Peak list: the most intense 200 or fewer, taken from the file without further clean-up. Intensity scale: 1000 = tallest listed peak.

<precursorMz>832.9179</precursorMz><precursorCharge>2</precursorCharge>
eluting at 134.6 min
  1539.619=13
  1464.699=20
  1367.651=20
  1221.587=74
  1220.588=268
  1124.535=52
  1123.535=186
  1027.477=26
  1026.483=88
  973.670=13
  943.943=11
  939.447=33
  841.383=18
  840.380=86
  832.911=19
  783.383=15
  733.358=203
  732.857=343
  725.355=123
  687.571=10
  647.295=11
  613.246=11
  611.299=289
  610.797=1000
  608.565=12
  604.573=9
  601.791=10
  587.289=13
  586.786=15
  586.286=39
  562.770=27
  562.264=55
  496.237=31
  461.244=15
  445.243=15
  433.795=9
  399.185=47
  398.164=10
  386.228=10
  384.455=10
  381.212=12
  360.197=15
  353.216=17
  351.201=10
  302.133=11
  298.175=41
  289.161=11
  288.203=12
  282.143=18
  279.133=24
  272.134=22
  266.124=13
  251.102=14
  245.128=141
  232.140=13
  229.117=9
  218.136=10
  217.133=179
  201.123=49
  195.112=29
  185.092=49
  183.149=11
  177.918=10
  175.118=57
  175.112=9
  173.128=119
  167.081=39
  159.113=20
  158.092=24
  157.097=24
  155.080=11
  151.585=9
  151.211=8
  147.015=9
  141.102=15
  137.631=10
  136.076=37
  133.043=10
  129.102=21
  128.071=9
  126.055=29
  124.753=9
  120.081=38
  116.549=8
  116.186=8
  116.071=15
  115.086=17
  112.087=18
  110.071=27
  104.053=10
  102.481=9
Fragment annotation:
175.12  y1+ +R
232.14  y2+ +G
289.16  y3+ +G
360.20  y4+ +A
461.24  y5+ +T
725.36  y7+ +YT
840.38  y8+ +D
939.45  y9+ +V
1026.48  y10+ +S
1123.54  y11+ +P
562.26  y11++
1220.59  y12+ +P
610.80  y12++
1367.65  y13+ +F
1464.70  y14+ +P
732.86  y14++
201.12  b2+ +SI
298.18  b3+ +P
445.24  b4+ +F
158.09  y1-NH3+
272.13  y3-NH3+
601.79  y12-H2O++
173.13  a2+
832.91  precursor++
157.10  int. PS-CO
167.08  int. PS-H2O
185.09  int. PS
195.11  int. PP
217.13  int. PF-CO
245.13  int. PF
282.14  int. PPS
302.13  int. SVD
381.21  int. PPSV
399.19  int. PSVD
496.24  int. PPSVD
112.09  immonium R-NH3
120.08  immonium F
136.08  immonium Y
218.14  int. PF-CO iso1
562.77  y11++ iso1
611.30  y12++ iso1
733.36  y14++ iso1
841.38  y8+ iso1
1124.54  y11+ iso1
1221.59  y12+ iso1
Candidate: SIPFPPSVDYTTAGGR - 99%
Share of listed intensity explained: 86%; Backbone bonds with an ion: 13 of 15; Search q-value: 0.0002; Protein: Major antigen (Bma-lfi-1.2, A0A4E9EQ38); Neutral mass: 1663.821 Da; Residues whose order the peaks leave open: S1-I2, Y10-T11

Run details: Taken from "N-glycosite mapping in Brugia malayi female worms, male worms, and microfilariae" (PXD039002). The sample analysed here came from Brugia malayi. Sample conditions: material: whole worms; time: adult male; treatment: PNGase F deglycosylation in 18O water; extract: total tryptic peptides (no enrichment). Protein cleavage by trypsin. Instrument used: Q Exactive.